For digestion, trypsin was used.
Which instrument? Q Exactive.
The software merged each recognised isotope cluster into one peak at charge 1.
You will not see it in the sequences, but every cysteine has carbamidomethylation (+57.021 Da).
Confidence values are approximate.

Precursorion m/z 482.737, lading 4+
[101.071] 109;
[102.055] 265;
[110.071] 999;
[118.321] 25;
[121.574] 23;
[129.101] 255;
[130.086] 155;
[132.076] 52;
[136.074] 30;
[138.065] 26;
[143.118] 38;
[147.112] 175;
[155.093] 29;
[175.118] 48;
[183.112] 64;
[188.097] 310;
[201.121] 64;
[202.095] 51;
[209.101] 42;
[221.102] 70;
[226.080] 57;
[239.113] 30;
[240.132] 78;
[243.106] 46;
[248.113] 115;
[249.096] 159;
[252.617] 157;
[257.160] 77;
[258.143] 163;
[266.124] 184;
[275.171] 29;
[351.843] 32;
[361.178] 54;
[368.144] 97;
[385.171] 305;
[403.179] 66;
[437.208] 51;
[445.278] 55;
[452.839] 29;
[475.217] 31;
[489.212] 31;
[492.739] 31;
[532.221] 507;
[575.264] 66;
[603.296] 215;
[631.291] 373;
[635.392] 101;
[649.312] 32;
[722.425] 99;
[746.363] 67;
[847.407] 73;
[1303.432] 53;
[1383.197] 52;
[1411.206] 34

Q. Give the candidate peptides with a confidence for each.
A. HQHEVIEAHTGEDGIQK
Estimated probability: 99%
Next best: -

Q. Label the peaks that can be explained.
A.
Imm-H 110.071
b4 532.221
b5 631.291
b3-H2O 385.171
Imm-E 102.055
y1-H2O 129.101
a5 603.296
b2 266.124
y1 147.112
y2-NH3 258.143
b2-NH3 249.096
y1-NH3 130.086
b2-H2O 248.113
Imm-Q 101.071
y2-H2O 257.160
y8 847.407
int HT-H2O 221.102
y7 746.363
b3 403.179
y4 445.278
b9 3+ 361.178
b7 2+ 437.208
b3 2+ 202.095
int AH 209.101
y12 2+ 649.312
y9 2+ 492.739
int HT 239.113
y2 275.171

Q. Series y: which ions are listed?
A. y1, y2, y4, y7, y8, y9 and y12.

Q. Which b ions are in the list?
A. b2, b3, b4, b5, b7 and b9.

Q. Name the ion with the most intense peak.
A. The signal at m/z 110.071 corresponds to Imm-H, namely the immonium ion of histidine.

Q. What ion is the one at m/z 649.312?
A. m/z 649.312, ion y12 2+, the last 12 residues (IEAHTGEDGIQK), charge 2+.